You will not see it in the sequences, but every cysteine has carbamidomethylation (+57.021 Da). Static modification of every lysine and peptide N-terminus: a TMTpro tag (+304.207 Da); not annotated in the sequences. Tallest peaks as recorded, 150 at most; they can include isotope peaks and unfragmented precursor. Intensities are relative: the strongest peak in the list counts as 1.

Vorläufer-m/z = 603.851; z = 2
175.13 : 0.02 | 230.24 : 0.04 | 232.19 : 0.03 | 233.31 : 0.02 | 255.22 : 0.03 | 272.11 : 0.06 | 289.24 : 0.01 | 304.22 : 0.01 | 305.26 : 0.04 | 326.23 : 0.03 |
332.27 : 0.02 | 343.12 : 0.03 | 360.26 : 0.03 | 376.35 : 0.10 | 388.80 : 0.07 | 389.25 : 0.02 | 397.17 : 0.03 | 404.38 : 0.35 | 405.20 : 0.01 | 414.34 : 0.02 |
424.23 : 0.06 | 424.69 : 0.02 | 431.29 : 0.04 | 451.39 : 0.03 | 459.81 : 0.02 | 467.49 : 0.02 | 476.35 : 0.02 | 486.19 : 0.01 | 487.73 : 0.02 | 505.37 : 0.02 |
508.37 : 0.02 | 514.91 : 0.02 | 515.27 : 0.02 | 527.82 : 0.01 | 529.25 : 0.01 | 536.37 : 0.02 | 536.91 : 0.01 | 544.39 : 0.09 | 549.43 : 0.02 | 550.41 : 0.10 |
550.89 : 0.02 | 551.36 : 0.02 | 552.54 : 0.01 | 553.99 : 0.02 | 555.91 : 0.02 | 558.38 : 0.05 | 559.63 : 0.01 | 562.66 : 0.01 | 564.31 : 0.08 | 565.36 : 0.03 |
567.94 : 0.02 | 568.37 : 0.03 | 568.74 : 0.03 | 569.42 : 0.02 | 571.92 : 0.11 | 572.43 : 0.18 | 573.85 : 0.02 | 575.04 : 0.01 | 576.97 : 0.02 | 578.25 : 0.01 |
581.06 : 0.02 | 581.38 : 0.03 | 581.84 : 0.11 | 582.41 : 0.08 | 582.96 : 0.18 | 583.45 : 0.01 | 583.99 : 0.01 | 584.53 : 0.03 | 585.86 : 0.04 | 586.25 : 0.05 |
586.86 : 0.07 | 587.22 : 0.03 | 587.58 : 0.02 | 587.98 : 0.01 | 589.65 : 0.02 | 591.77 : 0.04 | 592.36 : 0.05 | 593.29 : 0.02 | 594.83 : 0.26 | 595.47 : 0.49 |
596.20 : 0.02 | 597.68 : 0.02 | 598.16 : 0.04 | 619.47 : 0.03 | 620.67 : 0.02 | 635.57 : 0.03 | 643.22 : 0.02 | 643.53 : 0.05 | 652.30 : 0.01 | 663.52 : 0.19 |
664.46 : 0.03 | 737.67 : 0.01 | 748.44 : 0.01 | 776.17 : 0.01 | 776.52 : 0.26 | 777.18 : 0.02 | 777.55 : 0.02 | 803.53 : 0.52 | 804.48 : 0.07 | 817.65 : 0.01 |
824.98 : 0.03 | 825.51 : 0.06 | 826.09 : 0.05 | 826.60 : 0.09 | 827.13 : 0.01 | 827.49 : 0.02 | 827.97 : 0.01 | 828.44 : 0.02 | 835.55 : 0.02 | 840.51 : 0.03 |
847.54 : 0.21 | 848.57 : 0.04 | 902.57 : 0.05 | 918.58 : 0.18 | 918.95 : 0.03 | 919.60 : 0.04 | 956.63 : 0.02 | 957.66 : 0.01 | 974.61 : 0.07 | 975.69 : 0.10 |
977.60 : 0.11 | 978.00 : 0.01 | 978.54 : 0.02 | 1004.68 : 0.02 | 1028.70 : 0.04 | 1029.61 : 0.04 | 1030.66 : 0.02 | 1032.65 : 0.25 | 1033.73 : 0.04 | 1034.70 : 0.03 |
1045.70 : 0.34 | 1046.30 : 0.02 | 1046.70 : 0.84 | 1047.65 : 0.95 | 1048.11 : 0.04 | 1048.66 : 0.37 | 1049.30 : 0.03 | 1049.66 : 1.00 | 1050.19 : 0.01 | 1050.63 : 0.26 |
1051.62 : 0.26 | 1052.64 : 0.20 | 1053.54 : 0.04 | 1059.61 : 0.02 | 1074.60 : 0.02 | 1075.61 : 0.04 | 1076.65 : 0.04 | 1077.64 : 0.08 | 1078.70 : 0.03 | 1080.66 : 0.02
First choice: VCVLAANR - confident
Modified residues: only the fixed ones; Calculated monoisotopic mass: 1205.6875 Da; Bonds covered: 7 of 7; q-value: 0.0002; From protein: Leucine-rich repeat neuronal protein 4 (LRRN4, Q8WUT4); Taxon: Homo sapiens; Residues whose order the peaks leave open: none
Ion assignments: y1 (175.13), y3 (360.26), a1 (376.35), b1 (404.38), b1+i (405.20), y4 (431.29), y5 (544.39), b2 (564.31), b2+i (565.36), p-H2O^2 (594.83), y6 (643.53), b3 (663.52), b3+i (664.46), b4 (776.52), y7 (803.53), y7+i (804.48), b5 (847.54), b5+i (848.57), b6 (918.58), a7 (1004.68), b7 (1032.65), b7+i (1033.73)

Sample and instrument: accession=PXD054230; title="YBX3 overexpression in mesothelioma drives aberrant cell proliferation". The specimen is from Homo sapiens. Recorded for this sample: material: cultured cells; extract: OOPS interface (RNA-bound proteins); mixed conditions: mesothelioma patient-derived cell lines 7T, 8T, 13T and healthy primary control cells. Proteolysis was carried out with trypsin. Recorded with CID fragmentation (instrument: Orbitrap Fusion Lumos). MS2 resolution: low (0.5 m/z tolerance).